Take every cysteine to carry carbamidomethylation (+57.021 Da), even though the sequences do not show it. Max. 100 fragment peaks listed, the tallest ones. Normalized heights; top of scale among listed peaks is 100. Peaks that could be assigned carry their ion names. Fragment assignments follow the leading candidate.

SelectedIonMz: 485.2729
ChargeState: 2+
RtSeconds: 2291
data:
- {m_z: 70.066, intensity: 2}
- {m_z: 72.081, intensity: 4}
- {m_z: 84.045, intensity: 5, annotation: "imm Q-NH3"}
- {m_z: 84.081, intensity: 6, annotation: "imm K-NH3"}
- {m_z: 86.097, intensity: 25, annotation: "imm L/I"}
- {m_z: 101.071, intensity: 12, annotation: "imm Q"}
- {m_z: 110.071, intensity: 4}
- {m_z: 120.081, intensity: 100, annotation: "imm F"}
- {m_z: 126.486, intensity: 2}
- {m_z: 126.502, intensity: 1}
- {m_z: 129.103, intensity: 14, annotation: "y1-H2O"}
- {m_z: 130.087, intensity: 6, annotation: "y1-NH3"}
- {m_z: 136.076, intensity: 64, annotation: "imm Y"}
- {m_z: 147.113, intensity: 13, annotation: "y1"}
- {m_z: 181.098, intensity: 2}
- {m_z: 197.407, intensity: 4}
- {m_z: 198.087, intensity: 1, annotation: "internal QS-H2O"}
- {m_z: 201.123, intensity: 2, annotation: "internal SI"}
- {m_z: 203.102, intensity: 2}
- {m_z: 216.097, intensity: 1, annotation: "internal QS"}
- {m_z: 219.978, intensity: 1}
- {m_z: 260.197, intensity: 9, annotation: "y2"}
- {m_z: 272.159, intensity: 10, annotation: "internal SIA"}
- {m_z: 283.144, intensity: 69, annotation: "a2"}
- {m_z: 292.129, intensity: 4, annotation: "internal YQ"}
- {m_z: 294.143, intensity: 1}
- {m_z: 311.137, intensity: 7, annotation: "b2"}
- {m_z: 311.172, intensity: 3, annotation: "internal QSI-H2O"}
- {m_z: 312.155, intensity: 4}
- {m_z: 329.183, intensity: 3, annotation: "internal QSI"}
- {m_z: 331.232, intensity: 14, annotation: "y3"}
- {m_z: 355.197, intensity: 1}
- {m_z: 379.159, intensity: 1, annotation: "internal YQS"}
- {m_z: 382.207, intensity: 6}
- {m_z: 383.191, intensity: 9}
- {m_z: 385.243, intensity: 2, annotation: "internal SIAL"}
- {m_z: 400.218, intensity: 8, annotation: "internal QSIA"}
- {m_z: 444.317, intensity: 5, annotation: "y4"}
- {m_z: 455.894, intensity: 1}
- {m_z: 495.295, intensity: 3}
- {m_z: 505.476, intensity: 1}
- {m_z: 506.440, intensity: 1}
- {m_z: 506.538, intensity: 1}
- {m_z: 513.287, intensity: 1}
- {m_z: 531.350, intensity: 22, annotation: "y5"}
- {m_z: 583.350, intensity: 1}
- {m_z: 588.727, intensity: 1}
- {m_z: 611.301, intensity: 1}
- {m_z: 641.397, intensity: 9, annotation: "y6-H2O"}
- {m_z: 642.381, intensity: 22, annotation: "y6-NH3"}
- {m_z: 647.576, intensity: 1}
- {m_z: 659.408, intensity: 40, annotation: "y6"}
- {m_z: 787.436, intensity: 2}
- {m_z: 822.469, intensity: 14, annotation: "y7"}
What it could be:
#1 FYQSIALK (prob. 99%)
PTMs: none
Chemical formula: C47H72N10O12
Calculated monoisotopic mass: 968.5331 Da
Explained intensity: 89%
Bond coverage: 7 of 7
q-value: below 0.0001
From protein: Glutaminase GtaA (SMACR_06286, A0A8S8ZZ04)
Species: Sordaria macrospora
Residues whose order the peaks leave open: none

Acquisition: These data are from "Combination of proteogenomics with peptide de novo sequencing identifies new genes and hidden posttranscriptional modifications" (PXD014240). The biological source of the sample is Sordaria macrospora. Sample conditions: strain: R19027 (wild type); genotype: wild type; genome: PRJNA391581; material: mycelium; time: 7 days; medium: BMM liquid medium; method: trypsin digestion, pH 8. Proteins were cut into peptides with trypsin.